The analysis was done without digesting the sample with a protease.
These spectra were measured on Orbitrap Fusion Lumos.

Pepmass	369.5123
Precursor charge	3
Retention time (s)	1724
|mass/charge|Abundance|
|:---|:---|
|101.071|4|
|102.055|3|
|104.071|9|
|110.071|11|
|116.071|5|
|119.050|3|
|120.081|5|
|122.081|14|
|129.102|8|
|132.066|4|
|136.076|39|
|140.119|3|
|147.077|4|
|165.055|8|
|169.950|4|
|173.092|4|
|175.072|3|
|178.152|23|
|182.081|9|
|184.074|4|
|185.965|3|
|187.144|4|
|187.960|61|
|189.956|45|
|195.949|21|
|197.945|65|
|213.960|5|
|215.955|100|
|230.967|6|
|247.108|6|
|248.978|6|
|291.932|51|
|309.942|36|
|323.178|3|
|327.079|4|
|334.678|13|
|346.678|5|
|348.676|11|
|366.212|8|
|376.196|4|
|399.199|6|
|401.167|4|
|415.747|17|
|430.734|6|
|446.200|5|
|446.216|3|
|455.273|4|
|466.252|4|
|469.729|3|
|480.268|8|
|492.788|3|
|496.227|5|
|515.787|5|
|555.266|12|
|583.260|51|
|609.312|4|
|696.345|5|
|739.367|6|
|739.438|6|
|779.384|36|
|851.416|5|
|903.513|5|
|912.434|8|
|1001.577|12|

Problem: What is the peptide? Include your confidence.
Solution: SSDRHLTQY
How sure: confident

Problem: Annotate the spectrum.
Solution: 101.071 immonium Q, 110.071 immonium H, 136.076 immonium Y, 147.077 a2, 175.072 b2, 182.081 y1, 348.676 b6++, 399.199 b7++, 446.200 b4, 496.227 int. SDRH, 555.266 a5, 583.260 b5, 696.345 b6, 779.384 b7-H2O

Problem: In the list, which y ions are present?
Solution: y1.